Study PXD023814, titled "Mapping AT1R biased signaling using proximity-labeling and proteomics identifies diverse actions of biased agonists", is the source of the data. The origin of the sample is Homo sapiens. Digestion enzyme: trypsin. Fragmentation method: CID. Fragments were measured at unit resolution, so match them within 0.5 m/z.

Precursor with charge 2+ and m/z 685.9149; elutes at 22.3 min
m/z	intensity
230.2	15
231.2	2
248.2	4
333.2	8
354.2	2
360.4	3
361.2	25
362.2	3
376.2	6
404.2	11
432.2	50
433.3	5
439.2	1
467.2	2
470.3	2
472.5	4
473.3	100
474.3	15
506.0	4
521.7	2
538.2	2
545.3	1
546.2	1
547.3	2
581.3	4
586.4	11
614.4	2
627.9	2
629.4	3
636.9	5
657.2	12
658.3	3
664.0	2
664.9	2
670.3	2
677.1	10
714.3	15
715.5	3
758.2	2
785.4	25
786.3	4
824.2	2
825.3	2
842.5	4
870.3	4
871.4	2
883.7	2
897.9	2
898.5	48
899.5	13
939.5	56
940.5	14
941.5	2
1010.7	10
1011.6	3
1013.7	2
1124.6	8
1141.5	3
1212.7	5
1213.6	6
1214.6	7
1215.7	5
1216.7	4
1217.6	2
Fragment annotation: 376.2 -> y1 +K[+229.1629]; 473.3 -> y2 +P; 586.4 -> y3 +I; 842.5 -> y7; 939.5 -> y8 +P; 1010.7 -> y9 +A; 506.0 -> y9²⁺; 361.2 -> b1 +[+229.1629]-M; 432.2 -> b2 +A; 657.2 -> b5 +PGA; 714.3 -> b6 +G; 898.5 -> b8 +AI; 333.2 -> a1; 404.2 -> a2; 629.4 -> a5; 785.4 -> b7 or y6; 677.1 -> precursor-H2O²⁺; 362.2 -> b1 M+1; 433.3 -> b2 M+1; 474.3 -> y2 M+1; 658.3 -> b5 M+1; 715.5 -> b6 M+1; 899.5 -> b8 M+1; 940.5 -> y8 M+1; 1011.6 -> y9 M+1
Best match: [+229.1629]-MAPGAGAIPK[+229.1629]
Reliability: confident
Runners-up: nothing close
Mods: a TMT 6/10/11-plex tag on the N-terminus and a TMT 6/10/11-plex tag on K10
Theoretical neutral mass: 1369.8157 Da
Intensity explained: 79%
Cleavages seen: 8 of 9
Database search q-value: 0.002
Protein: Insulin receptor substrate 4 (IRS4, O14654)
Location: 782-791
Organism: Homo sapiens
Measured neutral mass: 1369.815 Da
Residues whose order the peaks leave open: G4-A5